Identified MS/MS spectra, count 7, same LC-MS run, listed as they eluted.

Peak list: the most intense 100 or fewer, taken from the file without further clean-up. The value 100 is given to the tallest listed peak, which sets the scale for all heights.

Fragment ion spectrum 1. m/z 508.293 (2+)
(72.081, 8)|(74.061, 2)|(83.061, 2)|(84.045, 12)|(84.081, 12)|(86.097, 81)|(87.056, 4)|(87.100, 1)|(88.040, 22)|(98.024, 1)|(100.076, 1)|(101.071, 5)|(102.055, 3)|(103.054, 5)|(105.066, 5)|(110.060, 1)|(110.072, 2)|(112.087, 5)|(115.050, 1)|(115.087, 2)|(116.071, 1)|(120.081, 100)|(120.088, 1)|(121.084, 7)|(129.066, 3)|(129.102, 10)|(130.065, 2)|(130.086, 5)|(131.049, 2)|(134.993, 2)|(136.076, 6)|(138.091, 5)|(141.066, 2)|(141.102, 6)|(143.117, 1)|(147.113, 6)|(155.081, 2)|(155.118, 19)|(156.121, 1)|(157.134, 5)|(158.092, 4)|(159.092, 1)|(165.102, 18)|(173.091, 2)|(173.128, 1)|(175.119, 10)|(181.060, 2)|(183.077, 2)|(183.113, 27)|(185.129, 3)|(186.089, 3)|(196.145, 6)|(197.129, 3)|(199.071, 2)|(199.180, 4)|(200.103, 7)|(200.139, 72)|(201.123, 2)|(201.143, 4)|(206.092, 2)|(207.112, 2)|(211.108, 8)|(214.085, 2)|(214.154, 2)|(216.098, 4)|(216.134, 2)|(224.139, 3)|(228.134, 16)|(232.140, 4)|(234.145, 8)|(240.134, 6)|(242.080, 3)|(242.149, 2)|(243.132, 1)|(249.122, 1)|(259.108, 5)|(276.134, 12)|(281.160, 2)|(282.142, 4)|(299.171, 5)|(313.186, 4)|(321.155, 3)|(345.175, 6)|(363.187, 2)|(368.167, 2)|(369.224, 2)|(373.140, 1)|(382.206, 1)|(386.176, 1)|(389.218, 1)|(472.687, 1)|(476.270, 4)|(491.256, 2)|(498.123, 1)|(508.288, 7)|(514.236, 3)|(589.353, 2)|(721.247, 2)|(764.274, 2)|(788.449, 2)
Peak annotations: 147.113 [y1], 234.145 [y2], 363.187 [y3], 476.270 [y4], 589.353 [y5], 788.449 [y7], 228.134 [b2], 299.171 [b3], 129.102 [y1-H2O], 130.086 [y1-NH3], 216.134 [y2-H2O], 345.175 [y3-H2O], 211.108 [b2-NH3], 281.160 [b3-H2O], 282.142 [b3-NH3], 87.056 [a1], 200.139 [a2], 313.186 [LAQ internal], 84.045 [imm(E-H2O)], 84.081 [imm(K-NH3)], 86.097 [imm(L/I)], 101.071 [imm(Q)], 102.055 [imm(E)], 87.100 [imm(L/I)+i], 201.143 [a2+i]
Peptide: NLAQIIESK (prob. 99%)
Calculated monoisotopic mass: 1014.5710 Da
Species: Priestia megaterium

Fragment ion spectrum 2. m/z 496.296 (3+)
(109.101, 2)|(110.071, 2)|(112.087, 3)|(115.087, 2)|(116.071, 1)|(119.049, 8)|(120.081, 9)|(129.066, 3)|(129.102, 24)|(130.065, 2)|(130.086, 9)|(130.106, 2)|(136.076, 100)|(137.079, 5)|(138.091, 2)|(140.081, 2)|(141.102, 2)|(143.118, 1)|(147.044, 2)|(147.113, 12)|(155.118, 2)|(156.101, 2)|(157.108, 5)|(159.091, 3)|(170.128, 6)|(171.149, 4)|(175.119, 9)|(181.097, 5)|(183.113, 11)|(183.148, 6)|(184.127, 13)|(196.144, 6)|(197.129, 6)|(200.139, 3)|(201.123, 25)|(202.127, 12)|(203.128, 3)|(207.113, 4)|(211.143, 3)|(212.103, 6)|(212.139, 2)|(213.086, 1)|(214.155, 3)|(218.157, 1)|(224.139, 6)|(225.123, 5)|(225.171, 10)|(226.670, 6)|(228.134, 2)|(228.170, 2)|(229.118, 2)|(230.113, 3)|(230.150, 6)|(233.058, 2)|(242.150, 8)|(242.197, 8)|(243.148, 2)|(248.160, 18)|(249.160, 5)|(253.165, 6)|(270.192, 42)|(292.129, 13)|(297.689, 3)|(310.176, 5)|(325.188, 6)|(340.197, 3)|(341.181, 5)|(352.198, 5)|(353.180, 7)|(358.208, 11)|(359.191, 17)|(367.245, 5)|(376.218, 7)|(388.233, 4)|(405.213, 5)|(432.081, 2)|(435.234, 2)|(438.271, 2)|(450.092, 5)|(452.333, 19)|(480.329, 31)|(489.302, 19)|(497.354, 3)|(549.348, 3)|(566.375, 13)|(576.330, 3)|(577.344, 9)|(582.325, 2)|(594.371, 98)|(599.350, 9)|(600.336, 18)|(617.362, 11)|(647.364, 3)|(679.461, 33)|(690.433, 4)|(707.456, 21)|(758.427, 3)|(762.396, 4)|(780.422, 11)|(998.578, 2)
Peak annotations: 147.113 [y1], 248.160 [y2], 376.218 [y3], 489.302 [y4], 617.362 [y5], 780.422 [y6], 270.192 [b2], 367.245 [b3], 184.127 [b3²⁺], 480.329 [b4], 594.371 [b5], 297.689 [b5²⁺], 707.456 [b6], 998.578 [b8], 129.102 [y1-H2O], 130.086 [y1-NH3], 230.150 [y2-H2O], 116.071 [y2-NH3²⁺], 358.208 [y3-H2O], 359.191 [y3-NH3], 599.350 [y5-H2O], 600.336 [y5-NH3], 253.165 [b2-NH3], 175.119 [b3-H2O²⁺], 577.344 [b5-NH3], 690.433 [b6-NH3], 242.197 [a2], 452.333 [a4], 566.375 [a5], 679.461 [a6], 183.148 [LP-CO internal], 200.139 [LN-CO internal], 211.143 [LP internal], 212.103 [QT-H2O internal], 214.155 [QI-CO internal], 228.134 [LN internal], 230.113 [QT internal], 242.150 [QI internal], 292.129 [YQ internal], 325.188 [PLN internal], 405.213 [LYQ internal], 438.271 [LPLN internal], 112.087 [imm(R-NH3)], 136.076 [imm(Y)], 130.106 [y1-H2O+i], 137.079 [imm(Y)+i]
Peptide: RLPLNLYQIQTK (prob. 99%)
Calculated monoisotopic mass: 1485.8667 Da
Species: Priestia megaterium

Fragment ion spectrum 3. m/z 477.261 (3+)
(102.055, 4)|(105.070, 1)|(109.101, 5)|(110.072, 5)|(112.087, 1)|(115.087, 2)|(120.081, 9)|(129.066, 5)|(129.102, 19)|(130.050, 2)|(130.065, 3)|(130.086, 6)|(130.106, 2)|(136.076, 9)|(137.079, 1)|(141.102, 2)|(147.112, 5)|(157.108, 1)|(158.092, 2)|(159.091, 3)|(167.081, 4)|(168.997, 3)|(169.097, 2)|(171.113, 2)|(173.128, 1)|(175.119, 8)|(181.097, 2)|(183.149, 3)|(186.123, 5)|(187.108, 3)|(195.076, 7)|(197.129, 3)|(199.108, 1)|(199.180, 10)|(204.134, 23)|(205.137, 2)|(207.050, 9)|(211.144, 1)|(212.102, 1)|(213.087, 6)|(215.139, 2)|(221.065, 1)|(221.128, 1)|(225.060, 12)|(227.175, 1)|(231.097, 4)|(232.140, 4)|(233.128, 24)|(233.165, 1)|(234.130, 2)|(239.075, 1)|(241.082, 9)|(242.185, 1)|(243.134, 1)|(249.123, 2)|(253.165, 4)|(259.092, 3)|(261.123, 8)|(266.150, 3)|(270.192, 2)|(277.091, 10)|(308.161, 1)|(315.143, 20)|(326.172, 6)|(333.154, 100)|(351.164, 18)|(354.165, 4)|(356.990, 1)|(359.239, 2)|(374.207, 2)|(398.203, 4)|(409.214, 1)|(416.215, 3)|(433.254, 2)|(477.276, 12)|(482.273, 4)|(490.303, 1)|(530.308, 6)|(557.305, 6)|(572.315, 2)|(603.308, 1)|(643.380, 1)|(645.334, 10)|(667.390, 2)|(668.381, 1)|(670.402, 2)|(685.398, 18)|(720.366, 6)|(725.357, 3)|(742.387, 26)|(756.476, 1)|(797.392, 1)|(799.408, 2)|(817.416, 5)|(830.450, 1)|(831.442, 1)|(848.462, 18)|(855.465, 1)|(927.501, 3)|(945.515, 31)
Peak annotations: 147.112 [y1], 204.134 [y2], 416.215 [y4], 572.315 [y5], 685.398 [y6], 848.462 [y7], 945.515 [y8], 259.092 [b2], 129.102 [y1-H2O], 130.086 [y1-NH3], 186.123 [y2-H2O], 187.108 [y2-NH3], 398.203 [y4-H2O], 667.390 [y6-H2O], 830.450 [y7-H2O], 831.442 [y7-NH3], 927.501 [y8-H2O], 241.082 [b2-H2O], 354.165 [b3-H2O], 102.055 [a1], 231.097 [a2], 374.207 [LPY internal], 433.254 [YLR internal], 482.273 [LRPD internal], 530.308 [PYLR internal], 742.387 [PYLRPD internal], 112.087 [imm(R-NH3)], 136.076 [imm(Y)], 137.079 [imm(Y)+i], 205.137 [y2+i]
Peptide: EEILPYLRPDGK (prob. 99%)
Calculated monoisotopic mass: 1428.7613 Da
Species: Priestia megaterium

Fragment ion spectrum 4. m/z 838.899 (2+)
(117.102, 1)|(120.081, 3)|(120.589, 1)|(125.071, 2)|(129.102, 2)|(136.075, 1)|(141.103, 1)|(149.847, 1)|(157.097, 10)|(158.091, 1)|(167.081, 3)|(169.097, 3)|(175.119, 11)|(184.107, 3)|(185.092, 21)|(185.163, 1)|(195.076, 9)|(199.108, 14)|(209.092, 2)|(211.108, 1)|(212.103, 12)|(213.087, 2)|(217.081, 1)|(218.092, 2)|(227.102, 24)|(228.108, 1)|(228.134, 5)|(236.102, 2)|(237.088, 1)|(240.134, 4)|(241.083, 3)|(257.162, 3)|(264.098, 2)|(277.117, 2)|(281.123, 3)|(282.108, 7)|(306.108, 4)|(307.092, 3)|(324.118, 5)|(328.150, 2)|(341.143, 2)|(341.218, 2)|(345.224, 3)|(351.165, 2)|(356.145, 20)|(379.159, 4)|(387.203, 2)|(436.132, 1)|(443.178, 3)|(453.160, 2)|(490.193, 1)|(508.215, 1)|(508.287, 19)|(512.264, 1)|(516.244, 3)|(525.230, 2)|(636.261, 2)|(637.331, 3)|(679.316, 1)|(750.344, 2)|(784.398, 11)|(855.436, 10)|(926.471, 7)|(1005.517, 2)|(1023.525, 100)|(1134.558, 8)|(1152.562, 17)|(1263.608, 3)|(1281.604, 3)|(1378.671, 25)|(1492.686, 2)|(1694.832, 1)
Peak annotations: 175.119 [y1], 345.224 [y3], 508.287 [y4], 637.331 [y5], 784.398 [y6], 855.436 [y7], 926.471 [y8], 1023.525 [y9], 512.264 [y9²⁺], 1152.562 [y10], 1281.604 [y11], 1378.671 [y12], 185.092 [b2], 525.230 [b5], 158.091 [y1-NH3], 257.162 [y2-NH3], 1005.517 [y9-H2O], 1134.558 [y10-H2O], 1263.608 [y11-H2O], 167.081 [b2-H2O], 281.123 [b3-H2O], 282.108 [b3-NH3], 379.159 [b4-NH3], 636.261 [b6-H2O], 157.097 [a2], 141.103 [PA-CO internal], 169.097 [PA internal], 184.107 [PN-CO internal], 199.108 [PE-CO internal], 209.092 [PE-H2O internal], 212.103 [PN internal], 227.102 [PE internal], 240.134 [PAA internal], 277.117 [FE internal], 341.143 [NPE internal], 356.145 [PEE internal], 387.203 [PAAF internal], 516.244 [PAAFE internal], 120.081 [imm(F)], 136.075 [imm(Y)], 228.108 [PE internal+i]
Peptide: SPNPEEPAAFEYAVR (prob. 99%)
Calculated monoisotopic mass: 1675.7842 Da
Species: Priestia megaterium

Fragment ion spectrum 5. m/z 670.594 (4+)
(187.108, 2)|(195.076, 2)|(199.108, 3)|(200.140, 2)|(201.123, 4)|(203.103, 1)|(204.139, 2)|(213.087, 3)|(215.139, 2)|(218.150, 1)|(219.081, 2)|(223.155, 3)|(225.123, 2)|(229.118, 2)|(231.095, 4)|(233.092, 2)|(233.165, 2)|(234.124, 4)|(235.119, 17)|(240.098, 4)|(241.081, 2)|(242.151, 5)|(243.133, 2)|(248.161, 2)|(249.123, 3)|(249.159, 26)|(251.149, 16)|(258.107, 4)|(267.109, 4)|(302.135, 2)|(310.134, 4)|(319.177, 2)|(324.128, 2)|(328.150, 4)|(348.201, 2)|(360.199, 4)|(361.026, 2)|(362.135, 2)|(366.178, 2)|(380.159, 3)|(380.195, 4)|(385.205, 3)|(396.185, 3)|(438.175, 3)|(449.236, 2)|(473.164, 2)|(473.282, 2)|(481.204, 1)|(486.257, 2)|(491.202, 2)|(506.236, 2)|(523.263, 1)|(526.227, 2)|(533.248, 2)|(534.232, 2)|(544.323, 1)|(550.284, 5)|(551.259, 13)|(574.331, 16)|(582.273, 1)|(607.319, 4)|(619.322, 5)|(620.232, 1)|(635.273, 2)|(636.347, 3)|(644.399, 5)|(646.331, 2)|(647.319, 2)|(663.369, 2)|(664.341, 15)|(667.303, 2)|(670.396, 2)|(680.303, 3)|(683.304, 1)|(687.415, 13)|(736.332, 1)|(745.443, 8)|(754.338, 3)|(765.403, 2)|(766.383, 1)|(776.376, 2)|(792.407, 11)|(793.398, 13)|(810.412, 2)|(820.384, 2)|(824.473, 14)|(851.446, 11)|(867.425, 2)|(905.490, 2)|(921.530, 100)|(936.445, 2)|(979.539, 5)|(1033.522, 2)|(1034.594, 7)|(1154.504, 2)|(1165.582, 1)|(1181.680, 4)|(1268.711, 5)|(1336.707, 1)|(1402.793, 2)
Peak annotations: 360.199 [y3], 473.282 [y4], 574.331 [y5], 687.415 [y6], 824.473 [y7], 921.530 [y8], 1181.680 [y10], 1268.711 [y11], 810.412 [y21³⁺], 251.149 [b2], 380.195 [b3], 551.259 [b5], 664.341 [b6], 533.248 [b5-H2O], 534.232 [b5-NH3], 646.331 [b6-H2O], 647.319 [b6-NH3], 223.155 [a2], 523.263 [a5], 636.347 [a6], 199.108 [PT internal], 215.139 [IT internal], 225.123 [LE-H2O internal], 235.119 [PH internal], 240.098 [EQ-H2O internal], 243.133 [LE internal], 258.107 [EQ internal], 267.109 [HE internal], 324.128 [HEG internal], 328.150 [PTE internal], 348.201 [IPH internal], 438.175 [HEGN internal]
Peptide: LHEGNLEQPTEYSFIPHITIGQR (prob. 99%)
Calculated monoisotopic mass: 2678.3453 Da
Species: Priestia megaterium

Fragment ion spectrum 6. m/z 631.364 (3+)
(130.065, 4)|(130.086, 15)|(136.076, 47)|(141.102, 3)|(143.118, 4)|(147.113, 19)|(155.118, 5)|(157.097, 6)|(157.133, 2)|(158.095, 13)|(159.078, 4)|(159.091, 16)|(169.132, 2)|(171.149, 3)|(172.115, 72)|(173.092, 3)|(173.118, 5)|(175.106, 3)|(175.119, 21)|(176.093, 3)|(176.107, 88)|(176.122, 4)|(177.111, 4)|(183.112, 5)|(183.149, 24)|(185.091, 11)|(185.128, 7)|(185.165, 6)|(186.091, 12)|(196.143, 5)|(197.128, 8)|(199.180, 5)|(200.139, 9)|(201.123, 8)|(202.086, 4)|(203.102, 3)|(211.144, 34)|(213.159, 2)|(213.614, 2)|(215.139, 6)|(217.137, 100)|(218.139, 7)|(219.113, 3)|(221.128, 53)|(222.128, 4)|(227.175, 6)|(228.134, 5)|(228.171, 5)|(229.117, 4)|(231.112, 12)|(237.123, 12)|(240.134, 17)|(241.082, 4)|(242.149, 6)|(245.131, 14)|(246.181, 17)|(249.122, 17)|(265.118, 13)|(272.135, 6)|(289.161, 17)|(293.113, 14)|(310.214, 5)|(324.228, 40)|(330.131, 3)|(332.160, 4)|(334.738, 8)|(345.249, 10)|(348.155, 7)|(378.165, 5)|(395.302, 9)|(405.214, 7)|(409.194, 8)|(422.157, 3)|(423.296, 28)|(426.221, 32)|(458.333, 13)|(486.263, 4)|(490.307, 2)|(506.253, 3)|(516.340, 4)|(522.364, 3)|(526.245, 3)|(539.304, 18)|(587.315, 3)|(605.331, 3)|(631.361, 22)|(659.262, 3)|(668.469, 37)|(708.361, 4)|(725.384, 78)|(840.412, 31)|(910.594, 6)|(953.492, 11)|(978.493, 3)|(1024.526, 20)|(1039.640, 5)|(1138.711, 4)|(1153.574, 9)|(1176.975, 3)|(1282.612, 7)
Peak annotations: 147.113 [y1], 246.181 [y2], 345.249 [y3], 458.333 [y4], 668.469 [y6], 334.738 [y6²⁺], 910.594 [y8], 1039.640 [y9], 1138.711 [y10], 249.122 [b2], 130.086 [y1-NH3], 228.171 [y2-H2O], 231.112 [b2-H2O], 332.160 [b3-H2O], 221.128 [a2], 631.361 [prec³⁺]
Peptide: FTTFEKVEELPLIVVK (prob. 99%)
Calculated monoisotopic mass: 1891.0707 Da
Species: Priestia megaterium
Another precursor seems to contribute: MITTYEEALDWIHNR [z=3] - 175.119 [y1], 245.131 [b2], 289.161 [y2], 426.221 [y3], 539.304 [y4], 725.384 [y5], 840.412 [y6], 953.492 [y7], 1024.526 [y8], 1153.574 [y9], 1282.612 [y10]

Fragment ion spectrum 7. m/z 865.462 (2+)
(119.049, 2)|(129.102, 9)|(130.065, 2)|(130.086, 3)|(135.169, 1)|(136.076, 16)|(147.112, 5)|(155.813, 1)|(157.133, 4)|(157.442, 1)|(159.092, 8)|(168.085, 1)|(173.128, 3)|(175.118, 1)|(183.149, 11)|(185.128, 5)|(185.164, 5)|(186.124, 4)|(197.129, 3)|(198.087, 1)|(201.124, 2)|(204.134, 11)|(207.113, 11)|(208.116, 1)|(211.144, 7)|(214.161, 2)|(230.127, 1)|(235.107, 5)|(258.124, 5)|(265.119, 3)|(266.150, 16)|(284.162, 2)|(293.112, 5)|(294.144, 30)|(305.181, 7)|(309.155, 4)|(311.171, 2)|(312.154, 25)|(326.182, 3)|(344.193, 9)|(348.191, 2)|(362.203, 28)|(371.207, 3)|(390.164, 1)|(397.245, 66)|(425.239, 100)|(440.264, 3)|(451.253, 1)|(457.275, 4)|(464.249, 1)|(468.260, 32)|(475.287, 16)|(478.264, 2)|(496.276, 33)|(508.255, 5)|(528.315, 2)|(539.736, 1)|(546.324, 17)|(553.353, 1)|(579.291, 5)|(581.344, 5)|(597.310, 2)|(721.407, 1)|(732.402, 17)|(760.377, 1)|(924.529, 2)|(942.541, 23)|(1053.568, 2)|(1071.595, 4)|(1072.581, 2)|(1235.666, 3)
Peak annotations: 147.112 [y1], 204.134 [y2], 305.181 [y3], 362.203 [y4], 475.287 [y5], 546.324 [y6], 732.402 [y7], 942.541 [y9], 312.154 [b3], 425.239 [b4], 496.276 [b5], 129.102 [y1-H2O], 130.086 [y1-NH3], 186.124 [y2-H2O], 344.193 [y4-H2O], 457.275 [y5-H2O], 528.315 [y6-H2O], 924.529 [y9-H2O], 1053.568 [y10-H2O], 294.144 [b3-H2O], 478.264 [b5-H2O], 284.162 [a3], 397.245 [a4], 157.133 [IA-CO internal], 173.128 [TV-CO internal], 183.149 [PI-CO internal], 185.128 [IA internal], 201.124 [TV internal], 207.113 [AY-CO internal], 211.144 [PI internal], 230.127 [WA-CO internal], 235.107 [AY internal], 258.124 [WA internal], 265.119 [YE-CO internal], 293.112 [YE internal], 348.191 [IAY internal], 371.207 [IWA internal], 390.164 [YEP internal], 468.260 [PIWA internal], 581.344 [PIWAI internal], 136.076 [imm(Y)], 159.092 [imm(W)], 208.116 [AY-CO internal+i]
Peptide: [-17.0265]-QTVIAYEPIWAIGTGK (prob. 99%)
Calculated monoisotopic mass: 1728.9087 Da
Species: Priestia megaterium

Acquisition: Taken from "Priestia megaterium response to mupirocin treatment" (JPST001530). Organism(s): Priestia megaterium NBRC 15308 = ATCC 14581. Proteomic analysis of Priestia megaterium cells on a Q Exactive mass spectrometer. Recorded for this sample: strain: NBRC 15308 (ATCC 14581). Proteolytic enzyme: trypsin. Measurements were performed with Q Exactive as the instrument.